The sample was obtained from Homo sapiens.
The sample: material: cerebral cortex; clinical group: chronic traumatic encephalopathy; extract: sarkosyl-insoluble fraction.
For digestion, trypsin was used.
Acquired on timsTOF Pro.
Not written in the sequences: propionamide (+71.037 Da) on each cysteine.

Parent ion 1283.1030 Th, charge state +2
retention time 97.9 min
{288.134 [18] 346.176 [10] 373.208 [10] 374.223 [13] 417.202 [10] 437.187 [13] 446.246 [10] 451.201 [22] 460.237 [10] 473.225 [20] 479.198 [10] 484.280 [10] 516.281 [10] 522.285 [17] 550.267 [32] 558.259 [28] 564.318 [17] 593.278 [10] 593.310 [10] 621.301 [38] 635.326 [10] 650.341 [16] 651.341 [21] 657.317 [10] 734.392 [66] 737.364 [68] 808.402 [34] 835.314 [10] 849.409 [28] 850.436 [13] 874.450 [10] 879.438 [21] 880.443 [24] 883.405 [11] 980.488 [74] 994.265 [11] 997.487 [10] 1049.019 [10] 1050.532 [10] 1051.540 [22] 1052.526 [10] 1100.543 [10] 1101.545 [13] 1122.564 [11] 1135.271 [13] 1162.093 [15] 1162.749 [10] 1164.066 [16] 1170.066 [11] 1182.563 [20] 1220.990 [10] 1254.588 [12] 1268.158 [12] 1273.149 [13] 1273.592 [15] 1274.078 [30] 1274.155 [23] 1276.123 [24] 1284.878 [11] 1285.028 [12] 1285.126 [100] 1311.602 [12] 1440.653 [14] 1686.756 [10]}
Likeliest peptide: LCYVALDFEQEMATAASSSSLEK as its M+1 isotope
How sure: 0.50
Runners-up: LCYVALDFEQ(+0.98)EMATAASSSSLEK (confidence 0.40)
Ion assignments under the best match: 650.341: y6 | 737.364: y7 | 808.402: y8 | 879.438: y9 | 980.488: y10 | 1051.540: y11 | 1182.563: y12 | 1311.602: y13 | 288.134: b2 | 451.201: b3 | 550.267: b4 | 621.301: b5 | 734.392: b6 | 849.409: b7 | 593.310: a5 | 1273.592: p-H2O++ | 1274.078: p-NH3++ | 651.341: y6 isotope | 880.443: y9 isotope